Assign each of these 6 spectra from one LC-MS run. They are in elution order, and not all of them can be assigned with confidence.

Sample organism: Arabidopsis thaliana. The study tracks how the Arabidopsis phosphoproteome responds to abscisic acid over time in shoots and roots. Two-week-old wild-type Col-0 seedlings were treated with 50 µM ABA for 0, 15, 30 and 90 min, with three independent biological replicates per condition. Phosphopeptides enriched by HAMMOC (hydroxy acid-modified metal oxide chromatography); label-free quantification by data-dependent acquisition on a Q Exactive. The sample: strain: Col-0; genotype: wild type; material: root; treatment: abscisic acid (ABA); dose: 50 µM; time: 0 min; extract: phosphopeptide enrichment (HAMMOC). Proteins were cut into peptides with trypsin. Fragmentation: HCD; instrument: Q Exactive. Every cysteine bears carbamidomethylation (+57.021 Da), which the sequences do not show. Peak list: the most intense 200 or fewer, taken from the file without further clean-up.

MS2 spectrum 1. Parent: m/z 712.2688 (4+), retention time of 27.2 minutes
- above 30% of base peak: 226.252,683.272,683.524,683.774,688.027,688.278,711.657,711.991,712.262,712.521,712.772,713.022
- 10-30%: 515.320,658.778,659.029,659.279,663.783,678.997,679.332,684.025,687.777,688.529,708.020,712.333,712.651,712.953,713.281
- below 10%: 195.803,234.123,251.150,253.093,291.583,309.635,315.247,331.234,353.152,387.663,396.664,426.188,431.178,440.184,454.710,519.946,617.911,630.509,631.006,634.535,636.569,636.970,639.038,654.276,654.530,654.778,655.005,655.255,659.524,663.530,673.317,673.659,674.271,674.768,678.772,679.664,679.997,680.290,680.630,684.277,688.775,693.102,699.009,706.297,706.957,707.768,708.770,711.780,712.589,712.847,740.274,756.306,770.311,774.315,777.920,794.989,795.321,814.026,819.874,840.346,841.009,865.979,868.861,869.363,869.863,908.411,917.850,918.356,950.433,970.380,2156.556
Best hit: IHDHDSS[+79.9663]SSSDS[+79.9663]EHEKPES[+79.9663]PSALK
Conf.: 0.15
Next best: IHDHDSS[+79.9663]SS[+79.9663]SDSEHEKPES[+79.9663]PSALK (0.10); IHDHDSS[+79.9663]SSS[+79.9663]DSEHEKPES[+79.9663]PSALK (0.10); IHDHDSSS[+79.9663]SSDS[+79.9663]EHEKPES[+79.9663]PSALK (0.05)
Peaks accounted for (top candidate): parent-H3PO4++++ isotope at 688.027; parent-H3PO4++++ 2nd isotope at 688.278; parent-H3PO4++++ at 687.777; parent-H3PO4++++ 3rd isotope at 688.529; parent-NH3++++ at 708.020; y5 at 515.320; parent-H2O++++ at 707.768; b6++ at 353.152; b8-H3PO4++ at 431.178; b2 at 251.150; b5++ at 309.635; b7-H3PO4++ at 387.663; b7-H3PO4 at 774.315; y22+++ at 865.979; y8 at 908.411; b19+++ at 777.920; y8++ at 454.710; y3 at 331.234

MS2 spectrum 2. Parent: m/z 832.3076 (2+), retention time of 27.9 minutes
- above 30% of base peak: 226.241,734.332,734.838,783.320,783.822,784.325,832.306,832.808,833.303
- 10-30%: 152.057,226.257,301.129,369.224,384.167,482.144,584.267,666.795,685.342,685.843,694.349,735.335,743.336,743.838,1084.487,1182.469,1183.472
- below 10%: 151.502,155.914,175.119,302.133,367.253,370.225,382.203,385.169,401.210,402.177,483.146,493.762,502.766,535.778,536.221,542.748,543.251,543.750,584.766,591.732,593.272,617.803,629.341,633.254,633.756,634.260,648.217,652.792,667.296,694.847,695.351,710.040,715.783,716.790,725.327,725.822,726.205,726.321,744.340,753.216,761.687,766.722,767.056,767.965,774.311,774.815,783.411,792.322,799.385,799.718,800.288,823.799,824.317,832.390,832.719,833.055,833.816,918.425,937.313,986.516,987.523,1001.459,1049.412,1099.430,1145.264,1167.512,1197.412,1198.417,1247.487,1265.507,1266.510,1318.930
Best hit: YHT[+79.9663]PS[+79.9663]PERS[+79.9663]PPR
Conf.: 0.99
Error: +0.7 ppm
Peaks accounted for: parent++ at 832.306; parent++ isotope at 832.808; parent-H3PO4++ at 783.320; parent-H3PO4++ isotope at 783.822; parent-H3PO4++ 2nd isotope at 784.325; parent++ 2nd isotope at 833.303; y3 at 369.224; b2 at 301.129; b3-H3PO4 at 384.167; y9 at 1182.469; b3 at 482.144; y9 isotope at 1183.472; y9-H3PO4 at 1084.487; y10-H3PO4++ at 633.254; b9-H3PO4 at 1197.412; b9-H3PO4 isotope at 1198.417; y9-H3PO4++ isotope at 543.251; y10-H3PO4 at 1265.507; y3 isotope at 370.225; y1 at 175.119; y9-H3PO4++ at 542.748; b5-H3PO4 at 648.217; y9++ at 591.732; y10-H3PO4++ isotope at 633.756; b3 isotope at 483.146; y7 at 918.425; y6-H2O++ at 402.177; parent-NH3++ at 823.799; y10-H3PO4++ 2nd isotope at 634.260; y9-H3PO4++ 2nd isotope at 543.750; y10-H3PO4 isotope at 1266.510; b2 isotope at 302.133; y4 at 536.221; b3-H3PO4 isotope at 385.169

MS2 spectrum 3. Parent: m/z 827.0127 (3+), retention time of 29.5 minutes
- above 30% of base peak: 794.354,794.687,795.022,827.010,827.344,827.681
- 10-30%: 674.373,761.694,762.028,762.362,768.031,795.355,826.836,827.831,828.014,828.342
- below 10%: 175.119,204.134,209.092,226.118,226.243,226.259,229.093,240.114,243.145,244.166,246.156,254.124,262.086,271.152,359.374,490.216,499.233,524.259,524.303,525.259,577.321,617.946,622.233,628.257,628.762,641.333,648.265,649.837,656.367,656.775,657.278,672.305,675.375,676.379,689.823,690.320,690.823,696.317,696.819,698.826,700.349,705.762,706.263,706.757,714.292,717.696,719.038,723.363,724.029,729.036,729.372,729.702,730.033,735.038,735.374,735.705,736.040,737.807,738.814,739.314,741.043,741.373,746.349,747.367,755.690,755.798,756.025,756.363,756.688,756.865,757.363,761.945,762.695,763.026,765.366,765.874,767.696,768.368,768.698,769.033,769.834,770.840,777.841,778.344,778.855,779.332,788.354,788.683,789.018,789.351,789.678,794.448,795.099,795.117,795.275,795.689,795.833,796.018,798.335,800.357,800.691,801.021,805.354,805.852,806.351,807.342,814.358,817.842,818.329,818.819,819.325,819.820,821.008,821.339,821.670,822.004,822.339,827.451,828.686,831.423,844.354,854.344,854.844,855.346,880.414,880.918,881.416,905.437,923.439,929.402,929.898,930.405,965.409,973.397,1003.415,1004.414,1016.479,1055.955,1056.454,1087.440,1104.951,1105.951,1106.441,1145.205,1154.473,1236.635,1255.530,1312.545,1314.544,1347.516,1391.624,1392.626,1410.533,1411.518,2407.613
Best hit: NRPSS[+79.9663]PFHPS[+79.9663]QSRS[+79.9663]PPPHAR
Conf.: 0.40
Next best: NRPSS[+79.9663]PFHPSQS[+79.9663]RS[+79.9663]PPPHAR (0.35); NRPS[+79.9663]SPFHPS[+79.9663]QSRS[+79.9663]PPPHAR (0.05); NRPS[+79.9663]SPFHPSQS[+79.9663]RS[+79.9663]PPPHAR (0.05)
Peaks accounted for (top candidate): parent+++ isotope at 827.344; parent+++ 2nd isotope at 827.681; parent-H3PO4+++ isotope at 794.687; parent+++ at 827.010; parent-H3PO4+++ at 794.354; parent-H3PO4+++ 2nd isotope at 795.022; parent+++ 3rd isotope at 828.014; y6 at 674.373; parent-NH3+++ isotope at 821.670; y6 isotope at 675.375; parent-NH3+++ at 821.339; b5-H3PO4 at 524.259; b14-H3PO4++ at 854.344; b2 at 271.152; b14-H3PO4++ isotope at 854.844; y12++ isotope at 739.314; y12++ at 738.814; parent-NH3+++ 2nd isotope at 822.004; b8 at 1003.415; b2-NH3 at 254.124; b8 isotope at 1004.414; y15++ isotope at 929.898; y1 at 175.119; parent-NH3+++ 3rd isotope at 822.339; y12-H3PO4++ at 689.823; y12-H3PO4++ isotope at 690.320; b5-H3PO4 isotope at 525.259; b14-H3PO4++ 2nd isotope at 855.346; y13++ at 807.342; parent-H2O+++ at 821.008; y15++ at 929.402; y18-H3PO4++ isotope at 1056.454; y18++ at 1104.951; y6 2nd isotope at 676.379; y15++ 2nd isotope at 930.405; y12-H3PO4++ 2nd isotope at 690.823; y2 at 246.156; y15-H3PO4++ at 880.414; y18-H3PO4++ at 1055.955; y5 at 577.321; b8-H3PO4 at 905.437; y13-H2O++ at 798.335; b5 at 622.233

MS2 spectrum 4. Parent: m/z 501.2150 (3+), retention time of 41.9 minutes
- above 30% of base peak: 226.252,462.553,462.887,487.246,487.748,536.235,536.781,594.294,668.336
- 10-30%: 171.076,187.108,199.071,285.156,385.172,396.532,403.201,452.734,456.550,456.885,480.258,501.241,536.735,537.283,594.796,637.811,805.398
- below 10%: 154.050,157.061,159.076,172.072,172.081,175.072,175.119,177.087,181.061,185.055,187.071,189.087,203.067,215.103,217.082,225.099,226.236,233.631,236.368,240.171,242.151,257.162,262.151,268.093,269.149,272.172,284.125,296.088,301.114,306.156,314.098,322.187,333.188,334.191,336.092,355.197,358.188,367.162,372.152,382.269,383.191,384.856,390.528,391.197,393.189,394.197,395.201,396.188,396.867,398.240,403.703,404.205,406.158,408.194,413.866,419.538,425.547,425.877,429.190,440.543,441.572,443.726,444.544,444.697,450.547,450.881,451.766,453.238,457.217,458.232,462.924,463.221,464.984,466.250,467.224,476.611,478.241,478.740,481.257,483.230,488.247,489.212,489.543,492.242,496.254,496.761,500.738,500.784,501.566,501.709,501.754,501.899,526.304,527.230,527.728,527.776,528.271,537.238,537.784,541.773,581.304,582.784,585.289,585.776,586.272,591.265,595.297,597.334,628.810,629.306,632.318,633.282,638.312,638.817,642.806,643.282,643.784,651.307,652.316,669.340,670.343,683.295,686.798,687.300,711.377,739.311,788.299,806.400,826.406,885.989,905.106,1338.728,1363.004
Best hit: ESDVS[+79.9663]VHSTFASR
Conf.: 0.99
Error: -1.0 ppm; Cleavage: one end was not made by the enzyme
Peaks accounted for: y9-H3PO4++ at 487.246; y9-H3PO4++ isotope at 487.748; y9++ at 536.235; y10-H3PO4++ at 536.781; y11-H3PO4++ at 594.294; y6 at 668.336; y7++ at 403.201; y11-H3PO4++ isotope at 594.796; y10-H3PO4++ isotope at 537.283; y9++ isotope at 536.735; b2-H2O at 199.071; y7 at 805.398; y12-H3PO4++ at 637.811; y4 at 480.258; y8++ at 452.734; int DV-CO at 187.108; y11++ at 643.282; y3 at 333.188; y10-H3PO4++ 2nd isotope at 537.784; y7++ isotope at 403.703; y12-H3PO4++ isotope at 638.312; b3-H2O at 314.098; y5 at 581.304; y9-H3PO4++ 2nd isotope at 488.247; a2 at 189.087; y6 isotope at 669.340; y9++ 2nd isotope at 537.238; y11-H3PO4++ 2nd isotope at 595.297; y1 at 175.119; y7-H2O++ at 394.197; y8++ isotope at 453.238; y11++ isotope at 643.784; int SD at 203.067; int SD-CO at 175.072; y9-H2O++ at 527.230; y2 at 262.151; int AS at 159.076; y12-H3PO4++ 2nd isotope at 638.817; y7 isotope at 806.400; y12++ isotope at 687.300; y8-H2O++ at 443.726; y4 isotope at 481.257; y12++ at 686.798; b2 at 217.082; y7++ 2nd isotope at 404.205; y9-H2O++ isotope at 527.728; int DV at 215.103; y6-NH3 at 651.307; int SD-H2O at 185.055; y3 isotope at 334.191; y6 2nd isotope at 670.343; y11+++ at 429.190; y6-NH3 isotope at 652.316; int HS at 225.099

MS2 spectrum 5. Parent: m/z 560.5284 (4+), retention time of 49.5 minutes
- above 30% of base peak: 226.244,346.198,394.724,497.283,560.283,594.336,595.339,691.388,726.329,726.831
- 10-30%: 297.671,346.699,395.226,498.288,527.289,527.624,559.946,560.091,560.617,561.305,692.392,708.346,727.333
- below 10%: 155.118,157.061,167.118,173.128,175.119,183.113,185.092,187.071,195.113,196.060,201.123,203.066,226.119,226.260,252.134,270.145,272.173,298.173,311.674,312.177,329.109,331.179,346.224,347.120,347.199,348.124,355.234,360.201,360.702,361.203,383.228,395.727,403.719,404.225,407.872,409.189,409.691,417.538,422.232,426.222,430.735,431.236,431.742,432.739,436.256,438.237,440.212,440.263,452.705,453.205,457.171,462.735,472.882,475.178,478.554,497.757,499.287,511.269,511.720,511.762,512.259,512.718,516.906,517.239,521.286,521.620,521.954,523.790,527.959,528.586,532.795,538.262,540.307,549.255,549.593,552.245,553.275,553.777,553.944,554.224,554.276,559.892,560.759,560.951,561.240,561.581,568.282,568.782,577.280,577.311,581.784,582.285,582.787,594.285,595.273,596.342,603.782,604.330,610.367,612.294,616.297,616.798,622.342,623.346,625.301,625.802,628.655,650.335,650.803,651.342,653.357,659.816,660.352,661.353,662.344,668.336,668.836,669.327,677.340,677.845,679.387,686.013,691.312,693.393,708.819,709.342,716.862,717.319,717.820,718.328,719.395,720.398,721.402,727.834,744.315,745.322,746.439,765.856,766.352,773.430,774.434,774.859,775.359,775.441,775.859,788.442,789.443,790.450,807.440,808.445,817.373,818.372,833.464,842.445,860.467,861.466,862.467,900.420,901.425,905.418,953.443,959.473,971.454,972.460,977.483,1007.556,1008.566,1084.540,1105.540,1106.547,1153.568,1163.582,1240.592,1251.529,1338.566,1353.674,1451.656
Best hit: LSS[+79.9663]IARPTAQGSSDPPPPQPR
Conf.: 0.90
Next best: LS[+79.9663]SIARPTAQGSSDPPPPQPR (0.10)
Error: +2.3 ppm; From protein: Putative extensin (At2g46630, Q9ZNU3); Organism: Arabidopsis thaliana
Peaks accounted for (top candidate): y5 at 594.336; y7++ at 394.724; y6 at 691.388; y4 at 497.283; b14++ at 726.329; y6++ at 346.198; b14++ isotope at 726.831; y5 isotope at 595.339; y7++ isotope at 395.226; y5++ at 297.671; y6 isotope at 692.392; b14++ 2nd isotope at 727.333; y6++ isotope at 346.699; b6 at 708.346; y4 isotope at 498.288; y7 at 788.442; b2 at 201.123; b14-H2O++ at 717.319; y7++ 2nd isotope at 395.727; b11++ at 581.784; b10 at 1105.540; b10++ at 553.275; b14-H2O++ isotope at 717.820; int GSSD at 347.120; b4-H3PO4 at 383.228; b15++ at 774.859; y5++ isotope at 298.173; a2 at 173.128; int PP at 195.113; y7 isotope at 789.443; y5 2nd isotope at 596.342; b12++ at 625.301; b9 at 977.483; y1 at 175.119; b11++ isotope at 582.285; b15++ isotope at 775.359; b14++ 3rd isotope at 727.834; b14-H3PO4++ at 677.340; b12-H2O++ isotope at 616.798; b3-H3PO4 at 270.145; b6-H3PO4 at 610.367; b10++ isotope at 553.777; b12-H2O++ at 616.297; b15-H2O++ isotope at 766.352; b15-H2O++ at 765.856; b14 at 1451.656; b10-H3PO4 at 1007.556; b15++ 2nd isotope at 775.859; b14-H2O++ 2nd isotope at 718.328; int SD at 203.066; b13-H2O++ at 659.816; b10-H3PO4 isotope at 1008.566; y2 at 272.173; b10 isotope at 1106.547; b12++ isotope at 625.802; y6 2nd isotope at 693.393; y4 2nd isotope at 499.287; b6-NH3 at 691.312; int GSSD isotope at 348.124; b14-H3PO4++ isotope at 677.845; y6++ 2nd isotope at 347.199; b2-H2O at 183.113; int PP-CO at 167.118; b11++ 2nd isotope at 582.787; b11-H3PO4++ at 532.795; y7 2nd isotope at 790.450; y5-NH3 at 577.311; b14-H3PO4 at 1353.674; b9-H2O at 959.473; b5 at 552.245; int PQ at 226.119

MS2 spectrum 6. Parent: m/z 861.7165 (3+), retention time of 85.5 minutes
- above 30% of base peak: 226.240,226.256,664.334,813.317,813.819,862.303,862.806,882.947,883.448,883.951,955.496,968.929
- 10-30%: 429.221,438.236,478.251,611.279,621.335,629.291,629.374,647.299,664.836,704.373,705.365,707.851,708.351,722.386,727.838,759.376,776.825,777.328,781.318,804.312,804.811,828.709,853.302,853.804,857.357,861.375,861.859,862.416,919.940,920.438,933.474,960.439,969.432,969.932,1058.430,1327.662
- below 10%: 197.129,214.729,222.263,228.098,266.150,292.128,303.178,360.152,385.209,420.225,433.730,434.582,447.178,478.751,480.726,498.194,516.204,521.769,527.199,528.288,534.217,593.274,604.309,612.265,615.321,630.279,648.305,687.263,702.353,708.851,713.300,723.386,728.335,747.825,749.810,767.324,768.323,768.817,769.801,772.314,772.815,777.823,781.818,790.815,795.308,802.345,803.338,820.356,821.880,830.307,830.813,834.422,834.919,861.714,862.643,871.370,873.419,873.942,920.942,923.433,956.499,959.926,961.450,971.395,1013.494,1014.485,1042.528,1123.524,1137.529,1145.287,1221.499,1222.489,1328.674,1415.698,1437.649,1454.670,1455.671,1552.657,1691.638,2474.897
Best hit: SSANSSLPVSTPSFYSNGSSVGS[+79.9663]QR
Conf.: 0.99
Error: -0.4 ppm; Cleavage: one end was not made by the enzyme
Peaks accounted for: y18++ at 968.929; b7-H2O at 629.291; y18++ isotope at 969.432; y14++ isotope at 777.328; y8 at 857.357; y10-H3PO4 at 960.439; y18-H3PO4++ at 919.940; y4-H3PO4 at 429.221; y18++ 2nd isotope at 969.932; b7 at 647.299; y14++ at 776.825; y18-H3PO4++ isotope at 920.438; y10 at 1058.430; y8-H3PO4 at 759.376; y14-H3PO4++ at 727.838; y14 at 1552.657; y14-H3PO4++ isotope at 728.335; y6 at 713.300; y11-H3PO4 at 1123.524; y4 at 527.199; b7-NH3 at 630.279; y14-H3PO4 at 1454.670; y14++ 2nd isotope at 777.823; y9 at 971.395; y2 at 303.178; y10-H3PO4 isotope at 961.450; y7-H3PO4 at 702.353; y18-H2O++ at 959.926; b6 at 534.217; y14-H3PO4 isotope at 1455.671; b4 at 360.152; y16-H3PO4++ at 821.880; y9-H3PO4 at 873.419; y18-H3PO4++ 2nd isotope at 920.942; b6-H2O at 516.204; y14-NH3++ isotope at 768.817; b11-H2O at 1013.494; y11 at 1221.499; parent+++ at 861.714; y5-H3PO4 at 528.288; y6-H3PO4 at 615.321; int SSLP at 385.209; y14-NH3++ at 768.323; b7 isotope at 648.305; b11-NH3 at 1014.485; b3-H2O at 228.098; b5 at 447.178; y10-H3PO4++ at 480.726